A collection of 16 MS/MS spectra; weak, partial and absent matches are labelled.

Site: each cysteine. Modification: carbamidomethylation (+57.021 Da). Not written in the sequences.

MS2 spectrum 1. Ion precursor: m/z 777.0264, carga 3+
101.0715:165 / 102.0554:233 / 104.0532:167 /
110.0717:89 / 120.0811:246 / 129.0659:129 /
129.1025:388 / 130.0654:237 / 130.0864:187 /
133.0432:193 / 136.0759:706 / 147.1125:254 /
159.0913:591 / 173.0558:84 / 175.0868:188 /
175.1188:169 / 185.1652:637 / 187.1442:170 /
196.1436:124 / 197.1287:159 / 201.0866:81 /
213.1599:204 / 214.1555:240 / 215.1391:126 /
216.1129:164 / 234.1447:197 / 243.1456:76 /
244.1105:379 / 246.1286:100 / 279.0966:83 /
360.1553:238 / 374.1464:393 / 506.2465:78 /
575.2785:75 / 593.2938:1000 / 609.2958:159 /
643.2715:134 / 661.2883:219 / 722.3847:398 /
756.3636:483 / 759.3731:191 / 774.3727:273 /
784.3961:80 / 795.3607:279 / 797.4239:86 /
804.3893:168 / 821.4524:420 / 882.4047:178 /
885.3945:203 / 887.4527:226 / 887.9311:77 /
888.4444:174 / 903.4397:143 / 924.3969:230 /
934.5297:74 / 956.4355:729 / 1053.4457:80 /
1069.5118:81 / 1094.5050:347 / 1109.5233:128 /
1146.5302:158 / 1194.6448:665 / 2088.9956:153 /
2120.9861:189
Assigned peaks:
147.1125 → y1
234.1447 → y2
175.0868 → y3²⁺
593.2938 → y5
756.3636 → y6
885.3945 → y7
956.4355 → y8
1069.5118 → y9
243.1456 → b2
784.3961 → b7
129.1025 → y1-H2O
130.0864 → y1-NH3
575.2785 → y5-H2O
360.1553 → int PFD
101.0715 → Q immonium
102.0554 → E immonium
120.0811 → F immonium
133.0432 → C(cam) immonium
136.0759 → Y immonium
159.0913 → W immonium
Likeliest peptide: NKLENQGWECIAEYPFDSK at M+1 (prob. 99%)
Source protein: Calcium motive p-type ATPase, putative (Tb09.244.2570, Q38CW7)
Measured neutral mass: 2328.057 Da (M+1 peak)

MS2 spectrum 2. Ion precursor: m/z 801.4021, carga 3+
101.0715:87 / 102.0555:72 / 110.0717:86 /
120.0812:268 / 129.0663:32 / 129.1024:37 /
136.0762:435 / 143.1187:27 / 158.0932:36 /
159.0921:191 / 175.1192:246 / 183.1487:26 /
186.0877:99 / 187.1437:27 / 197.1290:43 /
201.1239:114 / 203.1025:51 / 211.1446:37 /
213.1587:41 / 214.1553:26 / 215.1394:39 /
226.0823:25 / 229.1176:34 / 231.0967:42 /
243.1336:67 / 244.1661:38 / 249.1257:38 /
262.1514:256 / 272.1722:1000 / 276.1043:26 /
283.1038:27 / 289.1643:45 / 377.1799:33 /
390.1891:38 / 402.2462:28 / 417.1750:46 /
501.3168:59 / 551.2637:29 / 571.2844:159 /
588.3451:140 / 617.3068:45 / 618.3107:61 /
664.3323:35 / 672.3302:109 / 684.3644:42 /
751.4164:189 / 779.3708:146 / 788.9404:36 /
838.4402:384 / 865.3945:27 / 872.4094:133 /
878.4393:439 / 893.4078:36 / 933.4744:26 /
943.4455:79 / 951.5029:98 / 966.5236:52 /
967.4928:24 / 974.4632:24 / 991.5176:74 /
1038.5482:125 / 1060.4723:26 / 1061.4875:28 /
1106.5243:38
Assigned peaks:
175.1192 → y1
289.1643 → y2
402.2462 → y3
501.3168 → y4
588.3451 → y5
751.4164 → y6
838.4402 → y7
1038.5482 → y9
249.1257 → b2
158.0932 → y1-NH3
618.3107 → y11-H2O²⁺
101.0715 → Q immonium
102.0555 → E immonium
120.0812 → F immonium
136.0762 → Y immonium
Likeliest peptide: FTMLEELN(deam)GLSQSLSYSVLNR (prob. 75%) / FTMLEELNGLSQ(deam)SLSYSVLNR (prob. 15%)
Source protein: ATP-dependent DEAD/H RNA helicase, putative (Tb03.48O8.220, Q582X2)
Measured neutral mass: 2401.184 Da

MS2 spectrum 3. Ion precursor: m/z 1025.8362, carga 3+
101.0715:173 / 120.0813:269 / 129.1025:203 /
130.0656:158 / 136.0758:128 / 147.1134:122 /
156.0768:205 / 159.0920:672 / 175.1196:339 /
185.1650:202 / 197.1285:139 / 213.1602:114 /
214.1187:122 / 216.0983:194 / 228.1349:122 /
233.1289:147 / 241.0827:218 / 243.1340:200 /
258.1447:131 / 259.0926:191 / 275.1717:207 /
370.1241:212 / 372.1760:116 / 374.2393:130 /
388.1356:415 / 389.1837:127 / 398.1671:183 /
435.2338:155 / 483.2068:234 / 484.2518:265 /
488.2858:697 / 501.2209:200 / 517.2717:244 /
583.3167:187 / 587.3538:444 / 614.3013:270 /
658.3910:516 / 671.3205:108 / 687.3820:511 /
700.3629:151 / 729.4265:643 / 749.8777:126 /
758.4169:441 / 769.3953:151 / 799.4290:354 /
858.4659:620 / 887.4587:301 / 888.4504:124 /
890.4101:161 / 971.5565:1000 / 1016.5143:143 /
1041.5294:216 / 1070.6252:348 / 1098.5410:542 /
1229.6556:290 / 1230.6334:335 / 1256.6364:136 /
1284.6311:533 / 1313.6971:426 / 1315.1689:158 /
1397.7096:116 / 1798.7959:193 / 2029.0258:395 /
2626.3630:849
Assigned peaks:
147.1134 → y1
275.1717 → y2
374.2393 → y3
488.2858 → y4
587.3538 → y5
658.3910 → y6
729.4265 → y7
858.4659 → y8
971.5565 → y9
1070.6252 → y10
259.0926 → b2
388.1356 → b3
501.2209 → b4
614.3013 → b5
671.3205 → b6
129.1025 → y1-H2O
258.1447 → y2-NH3
241.0827 → b2-H2O
370.1241 → b3-H2O
483.2068 → b4-H2O
372.1760 → int EEL
398.1671 → int PGGAD
101.0715 → Q immonium
120.0813 → F immonium
Likeliest peptide: EEELLGPGGADGSGFQDSQQVLEAAVNVQK at M+3 (prob. 98%)
Source protein: t-SNARE coiled-coil homology domain-containing protein (Tb08.29O4.570, Q57VM3)
Measured neutral mass: 3074.487 Da (M+3 peak)

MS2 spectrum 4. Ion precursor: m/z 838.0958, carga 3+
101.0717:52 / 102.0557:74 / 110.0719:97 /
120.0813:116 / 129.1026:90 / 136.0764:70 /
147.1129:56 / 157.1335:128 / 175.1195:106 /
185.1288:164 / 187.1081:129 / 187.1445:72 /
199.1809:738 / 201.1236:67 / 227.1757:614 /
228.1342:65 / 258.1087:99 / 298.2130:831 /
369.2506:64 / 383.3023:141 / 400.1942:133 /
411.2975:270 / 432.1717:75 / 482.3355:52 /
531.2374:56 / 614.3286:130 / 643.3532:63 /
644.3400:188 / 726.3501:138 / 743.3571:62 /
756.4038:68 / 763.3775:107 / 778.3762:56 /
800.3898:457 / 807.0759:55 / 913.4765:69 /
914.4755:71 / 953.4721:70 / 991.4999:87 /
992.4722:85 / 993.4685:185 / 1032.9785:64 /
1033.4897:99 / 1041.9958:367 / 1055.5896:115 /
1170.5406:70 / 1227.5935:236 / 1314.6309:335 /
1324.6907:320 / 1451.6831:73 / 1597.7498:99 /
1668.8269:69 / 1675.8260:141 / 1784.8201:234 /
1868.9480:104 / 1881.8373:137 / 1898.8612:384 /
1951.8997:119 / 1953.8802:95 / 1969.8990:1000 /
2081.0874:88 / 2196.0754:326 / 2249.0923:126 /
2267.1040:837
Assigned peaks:
175.1195 → y1
644.3400 → y5
614.3286 → y10²⁺
1324.6907 → y11
778.3762 → y13²⁺
1668.8269 → y14
2081.0874 → y18
432.1717 → b4
531.2374 → b5
1868.9480 → b17
101.0717 → Q immonium
102.0557 → E immonium
Likeliest peptide: SSEQVLSIICAPENLNIPN(deam)EKR (prob. 25%) / SSEQVLSIICAPEN(deam)LNIPNEKR (prob. 15%) / SSEQVLSIICAPENLN(deam)IPNEKR (prob. 15%) / something else (prob. 45%)
Measured neutral mass: 2511.266 Da

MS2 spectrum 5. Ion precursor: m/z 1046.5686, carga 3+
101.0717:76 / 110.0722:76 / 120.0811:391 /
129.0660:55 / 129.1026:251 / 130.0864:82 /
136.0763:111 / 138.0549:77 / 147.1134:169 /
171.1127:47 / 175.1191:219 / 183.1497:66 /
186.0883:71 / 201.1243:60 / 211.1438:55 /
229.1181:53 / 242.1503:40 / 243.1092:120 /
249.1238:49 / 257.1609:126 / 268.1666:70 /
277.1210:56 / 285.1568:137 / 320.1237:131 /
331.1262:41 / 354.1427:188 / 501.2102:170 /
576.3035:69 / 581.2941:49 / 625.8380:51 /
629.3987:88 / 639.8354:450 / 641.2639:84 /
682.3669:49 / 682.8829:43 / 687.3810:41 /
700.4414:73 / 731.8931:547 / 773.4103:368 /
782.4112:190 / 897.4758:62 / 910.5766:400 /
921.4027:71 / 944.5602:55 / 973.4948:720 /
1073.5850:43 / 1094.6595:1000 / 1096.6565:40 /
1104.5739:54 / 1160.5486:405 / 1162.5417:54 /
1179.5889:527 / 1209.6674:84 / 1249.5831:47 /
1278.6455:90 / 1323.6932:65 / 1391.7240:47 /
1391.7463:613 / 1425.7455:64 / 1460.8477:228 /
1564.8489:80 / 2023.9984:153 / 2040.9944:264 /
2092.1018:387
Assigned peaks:
147.1134 → y1
629.3987 → y6
700.4414 → y7
910.5766 → y9
1094.6595 → y11
1209.6674 → y12
1425.7455 → y26²⁺
129.0660 → b2
186.0883 → b3
285.1568 → b4
1179.5889 → b11
1278.6455 → b12
639.8354 → b12²⁺
1391.7463 → b13
731.8931 → b14²⁺
782.4112 → b15²⁺
2040.9944 → b19
129.1026 → y1-H2O
130.0864 → y1-NH3
581.2941 → b11-H2O²⁺
687.3810 → b13-H2O²⁺
773.4103 → b15-H2O²⁺
897.4758 → b17-H2O²⁺
2023.9984 → b19-NH3
101.0717 → a2
257.1609 → a4
171.1127 → int LG
183.1497 → int PL-CO
201.1243 → int EV-CO
211.1438 → int PL
229.1181 → int EV
242.1503 → int QL
249.1238 → int TF
331.1262 → int TND
110.0722 → H immonium
120.0811 → F immonium
Likeliest peptide: GAGVFDPLRHEVLATFTNDPSPLAAQLGIK at M+3 (prob. 90%)
Source protein: Eukaryotic translation initiation factor 3 subunit 7-like protein (Tb06.26G9.950, Q587A3)
Measured neutral mass: 3136.684 Da (M+3 peak)

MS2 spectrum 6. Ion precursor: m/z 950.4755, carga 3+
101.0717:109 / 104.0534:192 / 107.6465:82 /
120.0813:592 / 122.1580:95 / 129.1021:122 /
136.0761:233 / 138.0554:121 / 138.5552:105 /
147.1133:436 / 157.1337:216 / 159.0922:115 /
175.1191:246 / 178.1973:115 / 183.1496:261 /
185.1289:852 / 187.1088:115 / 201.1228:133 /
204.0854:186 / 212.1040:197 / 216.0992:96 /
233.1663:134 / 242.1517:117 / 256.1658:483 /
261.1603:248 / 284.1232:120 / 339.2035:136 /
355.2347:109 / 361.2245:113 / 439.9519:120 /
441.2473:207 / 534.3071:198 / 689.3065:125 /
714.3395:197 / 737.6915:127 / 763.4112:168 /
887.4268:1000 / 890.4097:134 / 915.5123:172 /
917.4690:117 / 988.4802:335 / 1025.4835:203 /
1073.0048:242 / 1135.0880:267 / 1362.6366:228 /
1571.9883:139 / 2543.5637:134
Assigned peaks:
147.1133 → y1
441.2473 → y3
887.4268 → y7
988.4802 → y8
1362.6366 → y12
185.1289 → b2
256.1658 → b3
355.2347 → b4
129.1021 → y1-H2O
157.1337 → a2
242.1517 → int IAG
284.1232 → int PGE
104.0534 → M immonium
120.0813 → F immonium
136.0761 → Y immonium
Likeliest peptide: ALAVGANVAMLGSM(ox)IAGTSETPGEYFFK at M+1 (prob. 45%) / ALAVGANVAM(ox)LGSMIAGTSETPGEYFFK at M+1 (prob. 40%) / something else (prob. 15%)
Source protein: Inosine-5'-monophosphate dehydrogenase (P50098)
Measured neutral mass: 2848.405 Da (M+1 peak)

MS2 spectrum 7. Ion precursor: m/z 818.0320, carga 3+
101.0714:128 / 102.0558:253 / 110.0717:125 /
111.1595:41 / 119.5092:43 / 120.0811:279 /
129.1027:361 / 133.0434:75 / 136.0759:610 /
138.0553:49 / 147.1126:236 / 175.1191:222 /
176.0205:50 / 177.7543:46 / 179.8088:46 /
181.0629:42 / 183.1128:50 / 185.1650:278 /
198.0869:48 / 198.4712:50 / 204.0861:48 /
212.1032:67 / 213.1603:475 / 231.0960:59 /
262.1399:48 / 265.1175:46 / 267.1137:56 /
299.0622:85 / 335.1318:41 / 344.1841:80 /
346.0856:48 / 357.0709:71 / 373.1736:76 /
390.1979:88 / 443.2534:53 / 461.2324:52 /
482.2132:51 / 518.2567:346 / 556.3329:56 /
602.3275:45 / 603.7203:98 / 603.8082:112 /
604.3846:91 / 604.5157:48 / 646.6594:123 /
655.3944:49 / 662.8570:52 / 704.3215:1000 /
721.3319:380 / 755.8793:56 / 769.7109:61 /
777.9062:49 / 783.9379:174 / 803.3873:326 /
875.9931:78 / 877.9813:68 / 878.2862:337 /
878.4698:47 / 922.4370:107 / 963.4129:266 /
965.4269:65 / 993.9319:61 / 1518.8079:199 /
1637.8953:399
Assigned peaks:
147.1126 → y1
262.1399 → y2
390.1979 → y3
461.2324 → y4
518.2567 → y5
704.3215 → y7
803.3873 → y8
963.4129 → y9
482.2132 → y9²⁺
213.1603 → b2
556.3329 → b5
655.3944 → b6
129.1027 → y1-H2O
373.1736 → y3-NH3
185.1650 → a2
344.1841 → int ITE
346.0856 → int DDD
101.0714 → Q immonium
102.0558 → E immonium
133.0434 → C(cam) immonium
Likeliest peptide: IVITEVDDDDDEQCVGEGAQDK at M+2 (prob. 90%)
Source protein: RNA polymerase II-associated protein 3 (30J2.25, Q585V5)
Measured neutral mass: 2451.074 Da (M+2 peak)

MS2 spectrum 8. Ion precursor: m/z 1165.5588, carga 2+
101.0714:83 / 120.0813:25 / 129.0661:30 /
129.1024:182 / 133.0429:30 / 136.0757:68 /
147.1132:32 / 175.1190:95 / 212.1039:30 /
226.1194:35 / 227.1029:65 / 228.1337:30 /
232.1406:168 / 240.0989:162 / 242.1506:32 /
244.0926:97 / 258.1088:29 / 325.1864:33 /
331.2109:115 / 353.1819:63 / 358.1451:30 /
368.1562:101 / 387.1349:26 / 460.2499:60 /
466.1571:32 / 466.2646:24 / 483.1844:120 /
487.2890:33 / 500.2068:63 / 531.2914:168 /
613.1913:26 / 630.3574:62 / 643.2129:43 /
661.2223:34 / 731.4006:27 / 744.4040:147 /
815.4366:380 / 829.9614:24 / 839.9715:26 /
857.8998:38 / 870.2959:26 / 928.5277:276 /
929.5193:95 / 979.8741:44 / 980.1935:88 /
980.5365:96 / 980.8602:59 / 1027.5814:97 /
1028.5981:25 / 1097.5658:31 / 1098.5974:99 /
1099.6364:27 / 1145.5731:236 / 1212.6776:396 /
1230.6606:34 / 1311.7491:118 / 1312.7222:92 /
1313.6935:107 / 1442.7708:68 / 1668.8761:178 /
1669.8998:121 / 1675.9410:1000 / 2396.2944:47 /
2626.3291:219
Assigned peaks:
175.1190 → y1
232.1406 → y2
331.2109 → y3
460.2499 → y4
531.2914 → y5
630.3574 → y6
744.4040 → y7
815.4366 → y8
928.5277 → y9
1027.5814 → y10
1212.6776 → y12
1311.7491 → y13
1442.7708 → y14
1668.8761 → y16
258.1088 → b2
661.2223 → b5
240.0989 → b2-H2O
368.1562 → b3-H2O
483.1844 → b4-H2O
643.2129 → b5-H2O
870.2959 → b7-NH3
227.1029 → int PE
244.0926 → int QD
358.1451 → int PEM
387.1349 → int CPE
101.0714 → Q immonium
133.0429 → C(cam) immonium
Likeliest peptide: EQQDCPEMVNAVIANVAEVGR at M+1 (prob. 90%)
Source protein: Ubiquitin carboxyl-terminal hydrolase, putative (Tb11.01.4060, Q382V7)
Measured neutral mass: 2329.103 Da (M+1 peak)

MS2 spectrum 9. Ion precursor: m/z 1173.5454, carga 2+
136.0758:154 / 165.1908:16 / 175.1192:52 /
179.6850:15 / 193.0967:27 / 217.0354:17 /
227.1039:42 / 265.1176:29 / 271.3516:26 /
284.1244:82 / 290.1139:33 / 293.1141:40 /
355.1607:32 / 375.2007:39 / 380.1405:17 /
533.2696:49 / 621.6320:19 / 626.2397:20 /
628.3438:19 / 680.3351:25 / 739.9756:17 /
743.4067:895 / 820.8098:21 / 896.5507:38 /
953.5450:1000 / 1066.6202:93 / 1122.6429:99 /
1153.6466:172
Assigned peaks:
175.1192 → y1
375.2007 → y3
533.2696 → y5
743.4067 → y7
953.5450 → y9
1066.6202 → y10
1153.6466 → y11
265.1176 → b2
628.3438 → y6-H2O
626.2397 → b5-H2O
293.1141 → int YE
136.0758 → Y immonium
Likeliest peptide: YTYESDCCLSLPIPLGTAER at M+1 (prob. 90%)
Source protein: Ubiquitin carboxyl-terminal hydrolase (Tb03.48K5.520, Q582Q1)
Measured neutral mass: 2345.076 Da (M+1 peak)

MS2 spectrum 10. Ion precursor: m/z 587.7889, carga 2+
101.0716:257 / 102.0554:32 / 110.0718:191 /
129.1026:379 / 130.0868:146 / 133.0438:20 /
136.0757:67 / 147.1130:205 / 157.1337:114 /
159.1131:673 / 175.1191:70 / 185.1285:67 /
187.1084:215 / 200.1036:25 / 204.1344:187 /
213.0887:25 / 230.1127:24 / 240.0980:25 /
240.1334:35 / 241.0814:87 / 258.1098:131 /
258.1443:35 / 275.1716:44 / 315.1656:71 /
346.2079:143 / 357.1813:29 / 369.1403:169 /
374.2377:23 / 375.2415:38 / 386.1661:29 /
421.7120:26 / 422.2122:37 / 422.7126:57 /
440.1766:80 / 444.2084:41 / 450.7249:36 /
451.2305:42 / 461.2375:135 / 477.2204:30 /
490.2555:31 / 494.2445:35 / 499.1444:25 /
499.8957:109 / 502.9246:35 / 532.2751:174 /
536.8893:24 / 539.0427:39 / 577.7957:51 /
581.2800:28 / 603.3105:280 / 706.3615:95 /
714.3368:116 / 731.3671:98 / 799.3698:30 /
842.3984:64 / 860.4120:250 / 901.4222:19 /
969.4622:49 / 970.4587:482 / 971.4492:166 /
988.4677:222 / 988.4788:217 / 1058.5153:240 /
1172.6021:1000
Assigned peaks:
147.1130 → y1
275.1716 → y2
346.2079 → y3
461.2375 → y4
532.2751 → y5
603.3105 → y6
731.3671 → y7
860.4120 → y8
988.4677 → y9
187.1084 → b2
315.1656 → b3
444.2084 → b4
714.3368 → b7
129.1026 → y1-H2O
130.0868 → y1-NH3
258.1443 → y2-NH3
357.1813 → y7-H2O²⁺
842.3984 → y8-H2O
421.7120 → y8-H2O²⁺
970.4587 → y9-H2O
971.4492 → y9-NH3
159.1131 → a2
200.1036 → int QA
230.1127 → int QE-CO
240.0980 → int QE-H2O
258.1098 → int QE
386.1661 → int QEQ
101.0716 → Q immonium
102.0554 → E immonium
Likeliest peptide: SVQEQAADAQK (prob. 99%)
Error: +0.6 ppm
Source protein: Acetyl-CoA carboxylase, putative (Tb08.10K10.720, Q57YR7)
Measured neutral mass: 1173.563 Da

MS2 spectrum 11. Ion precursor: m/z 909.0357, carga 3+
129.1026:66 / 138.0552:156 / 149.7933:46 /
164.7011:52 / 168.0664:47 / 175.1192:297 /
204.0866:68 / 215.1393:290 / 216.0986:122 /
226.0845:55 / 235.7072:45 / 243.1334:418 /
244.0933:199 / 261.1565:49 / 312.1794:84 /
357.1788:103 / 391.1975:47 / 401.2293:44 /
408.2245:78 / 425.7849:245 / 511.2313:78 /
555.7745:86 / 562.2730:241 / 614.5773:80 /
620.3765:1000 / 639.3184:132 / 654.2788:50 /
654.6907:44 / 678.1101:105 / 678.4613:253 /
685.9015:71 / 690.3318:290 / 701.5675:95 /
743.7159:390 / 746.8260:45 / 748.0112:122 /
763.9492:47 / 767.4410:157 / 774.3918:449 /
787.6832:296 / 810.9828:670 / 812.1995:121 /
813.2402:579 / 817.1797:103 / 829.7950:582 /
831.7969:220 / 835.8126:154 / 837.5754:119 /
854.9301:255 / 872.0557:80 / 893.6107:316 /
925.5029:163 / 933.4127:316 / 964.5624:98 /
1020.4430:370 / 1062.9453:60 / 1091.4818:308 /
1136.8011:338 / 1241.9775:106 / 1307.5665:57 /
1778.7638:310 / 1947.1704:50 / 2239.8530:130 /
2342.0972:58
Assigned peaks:
175.1192 → y1
312.1794 → y2
562.2730 → y4
690.3318 → y6
933.4127 → y9
1020.4430 → y10
1091.4818 → y11
1307.5665 → y13
654.2788 → y13²⁺
746.8260 → y16²⁺
1778.7638 → y20
243.1334 → b2
357.1788 → b3
215.1393 → a2
216.0986 → int TGG
226.0845 → int GGE-H2O
244.0933 → int GGE
Likeliest peptide: IENEDDDDGGATGGATDASGGEGASYHR at M+1 (prob. 90%)
Source protein: DNA polymerase alpha subunit B (Tb11.01.6520, Q381U6)
Measured neutral mass: 2724.085 Da (M+1 peak)

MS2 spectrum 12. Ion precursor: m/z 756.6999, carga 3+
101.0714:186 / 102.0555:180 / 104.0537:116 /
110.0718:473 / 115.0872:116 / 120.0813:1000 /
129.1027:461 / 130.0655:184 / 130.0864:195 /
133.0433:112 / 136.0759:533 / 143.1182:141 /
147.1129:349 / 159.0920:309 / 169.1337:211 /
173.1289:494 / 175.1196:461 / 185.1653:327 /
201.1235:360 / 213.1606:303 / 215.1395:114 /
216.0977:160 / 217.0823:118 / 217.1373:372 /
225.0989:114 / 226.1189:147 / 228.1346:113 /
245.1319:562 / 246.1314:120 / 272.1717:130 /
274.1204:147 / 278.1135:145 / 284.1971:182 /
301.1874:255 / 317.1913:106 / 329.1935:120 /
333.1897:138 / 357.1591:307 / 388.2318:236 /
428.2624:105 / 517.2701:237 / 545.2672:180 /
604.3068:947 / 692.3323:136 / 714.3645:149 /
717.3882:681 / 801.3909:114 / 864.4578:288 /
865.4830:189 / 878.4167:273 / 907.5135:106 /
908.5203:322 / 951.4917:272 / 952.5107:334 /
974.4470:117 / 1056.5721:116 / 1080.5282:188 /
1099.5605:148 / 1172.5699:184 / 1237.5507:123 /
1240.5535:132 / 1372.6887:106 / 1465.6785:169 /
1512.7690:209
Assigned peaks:
175.1196 → y1
317.1913 → y3
388.2318 → y4
517.2701 → y5
604.3068 → y6
717.3882 → y7
864.4578 → y8
951.4917 → y9
1080.5282 → y10
1240.5535 → y11
1465.6785 → y13
245.1319 → b2
714.3645 → b6
801.3909 → b7
217.1373 → a2
357.1591 → int PMQ
101.0714 → Q immonium
102.0555 → E immonium
104.0537 → M immonium
120.0813 → F immonium
133.0433 → C(cam) immonium
Likeliest peptide: LMLPMQSPQCESFLSEAAAR at M+2 (prob. 90%)
Source protein: Syntaxin binding protein 1, putative (Tb09.160.0780, Q38FW1)
Measured neutral mass: 2267.078 Da (M+2 peak)

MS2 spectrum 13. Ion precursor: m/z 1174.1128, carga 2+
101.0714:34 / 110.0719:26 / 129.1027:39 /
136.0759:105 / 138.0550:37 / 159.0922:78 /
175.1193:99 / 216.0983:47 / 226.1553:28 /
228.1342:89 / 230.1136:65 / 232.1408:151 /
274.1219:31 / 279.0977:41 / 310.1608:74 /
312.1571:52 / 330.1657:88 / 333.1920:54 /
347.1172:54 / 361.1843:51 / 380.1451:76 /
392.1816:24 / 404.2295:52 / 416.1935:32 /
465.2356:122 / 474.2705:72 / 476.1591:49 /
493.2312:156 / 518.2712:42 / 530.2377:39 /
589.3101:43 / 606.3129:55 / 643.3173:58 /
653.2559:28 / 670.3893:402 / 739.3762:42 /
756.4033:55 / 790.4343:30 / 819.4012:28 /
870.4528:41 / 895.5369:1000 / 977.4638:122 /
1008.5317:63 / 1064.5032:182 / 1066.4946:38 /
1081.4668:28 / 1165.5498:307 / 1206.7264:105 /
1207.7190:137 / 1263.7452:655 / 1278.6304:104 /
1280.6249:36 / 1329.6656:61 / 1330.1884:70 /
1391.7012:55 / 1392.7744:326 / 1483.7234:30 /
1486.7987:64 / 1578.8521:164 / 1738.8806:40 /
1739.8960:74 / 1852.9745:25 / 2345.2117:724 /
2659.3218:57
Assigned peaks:
175.1193 → y1
232.1408 → y2
361.1843 → y3
474.2705 → y4
670.3893 → y6
895.5369 → y8
1206.7264 → y11
1263.7452 → y12
1392.7744 → y13
1578.8521 → y14
1738.8806 → y15
330.1657 → b3
493.2312 → b4
606.3129 → b5
1081.4668 → b8
312.1571 → b3-H2O
465.2356 → a4
226.1553 → int PK
274.1219 → int LC
279.0977 → int DY
347.1172 → int CW
380.1451 → int TDY
392.1816 → int DYL
476.1591 → int CWE
136.0759 → Y immonium
159.0922 → W immonium
1739.8960 → y15 isotope
Likeliest peptide: ITDYLCWEGPTIPKPVLEGR at M+3 (prob. 99%)
Measured neutral mass: 2346.211 Da (M+3 peak)

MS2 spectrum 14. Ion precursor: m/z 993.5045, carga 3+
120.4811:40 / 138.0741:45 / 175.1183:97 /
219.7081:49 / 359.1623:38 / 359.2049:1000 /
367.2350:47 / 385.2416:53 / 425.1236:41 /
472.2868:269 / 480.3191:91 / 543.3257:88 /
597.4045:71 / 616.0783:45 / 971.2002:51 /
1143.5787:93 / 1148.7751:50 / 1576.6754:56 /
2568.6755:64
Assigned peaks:
175.1183 → y1
359.2049 → y3
472.2868 → y4
543.3257 → y5
1143.5787 → y10
385.2416 → b4
597.4045 → b6
367.2350 → b4-H2O
480.3191 → b5-H2O
Likeliest peptide: AVLTIVNSSASAATDAFNTDQEEVALPSR at M+1 (prob. 85%) / something else (prob. 15%)
Source protein: Peptidase, putative (Tb08.10K10.800, Q57YQ9)
Measured neutral mass: 2977.492 Da (M+1 peak)

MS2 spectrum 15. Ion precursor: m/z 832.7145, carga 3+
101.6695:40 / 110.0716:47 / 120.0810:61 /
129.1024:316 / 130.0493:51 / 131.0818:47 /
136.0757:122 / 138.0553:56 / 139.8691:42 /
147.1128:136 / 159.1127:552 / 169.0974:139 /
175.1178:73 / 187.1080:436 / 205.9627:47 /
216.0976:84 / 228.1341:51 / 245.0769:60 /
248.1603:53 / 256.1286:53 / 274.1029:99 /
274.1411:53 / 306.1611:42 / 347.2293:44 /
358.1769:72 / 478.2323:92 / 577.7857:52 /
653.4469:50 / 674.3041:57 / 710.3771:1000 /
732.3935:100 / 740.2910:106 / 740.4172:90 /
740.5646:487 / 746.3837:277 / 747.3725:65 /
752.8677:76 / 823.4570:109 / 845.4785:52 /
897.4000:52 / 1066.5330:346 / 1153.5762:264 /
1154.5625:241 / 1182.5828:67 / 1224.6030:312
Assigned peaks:
175.1178 → y1
306.1611 → y2
710.3771 → y6
823.4570 → y7
1066.5330 → y10
1153.5762 → y11
1224.6030 → y12
746.3837 → y15²⁺
187.1080 → b2
274.1411 → b3
169.0974 → b2-H2O
256.1286 → b3-H2O
159.1127 → a2
216.0976 → int ASG
245.0769 → int DE
274.1029 → int SAD
110.0716 → H immonium
Likeliest peptide: SVSADEN(deam)GEDPAVASGADIPAHVMR (prob. 90%)
Error: -0.7 ppm
Measured neutral mass: 2495.122 Da

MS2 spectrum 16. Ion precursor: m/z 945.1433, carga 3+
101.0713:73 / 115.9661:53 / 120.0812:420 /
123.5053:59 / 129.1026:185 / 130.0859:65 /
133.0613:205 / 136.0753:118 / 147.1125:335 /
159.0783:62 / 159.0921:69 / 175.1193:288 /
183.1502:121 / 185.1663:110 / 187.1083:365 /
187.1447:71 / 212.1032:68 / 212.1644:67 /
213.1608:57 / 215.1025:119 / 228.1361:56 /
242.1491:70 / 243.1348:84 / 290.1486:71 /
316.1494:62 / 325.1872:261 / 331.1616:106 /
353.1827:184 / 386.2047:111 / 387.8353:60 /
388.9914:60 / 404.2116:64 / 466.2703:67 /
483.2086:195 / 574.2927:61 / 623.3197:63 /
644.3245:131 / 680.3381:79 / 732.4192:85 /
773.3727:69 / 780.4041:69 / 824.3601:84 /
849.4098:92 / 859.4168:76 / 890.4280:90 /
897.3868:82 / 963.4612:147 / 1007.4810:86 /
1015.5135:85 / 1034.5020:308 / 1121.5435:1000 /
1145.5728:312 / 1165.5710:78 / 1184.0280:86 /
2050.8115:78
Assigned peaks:
147.1125 → y1
404.2116 → y3
963.4612 → y8
1034.5020 → y9
1121.5435 → y10
215.1025 → b2
316.1494 → b3
644.3245 → b6
773.3727 → b7
129.1026 → y1-H2O
130.0859 → y1-NH3
386.2047 → y3-H2O
187.1083 → a2
331.1616 → int TTQ
101.0713 → Q immonium
Likeliest peptide: DVTTQVEQLQASIANLSADETTLEQK at M+1 (prob. 85%) / something else (prob. 15%)
Source protein: Intraflagellar transport protein A1 (Tb03.27F10.120, Q57WZ2)
Measured neutral mass: 2832.408 Da (M+1 peak)

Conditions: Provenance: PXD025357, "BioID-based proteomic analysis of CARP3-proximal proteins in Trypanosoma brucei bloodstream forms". Sampled organism(s): Trypanosoma brucei. BioID streptavidin enrichment; short SDS-PAGE single band, reduction, alkylation, in-gel trypsin digest; nanoLC C18 108 min gradient on Q Exactive, positive mode, top-12 data-dependent HCD. Digestion: trypsin. Recorded on Q Exactive. The software merged each recognised isotope cluster into one peak at charge 1.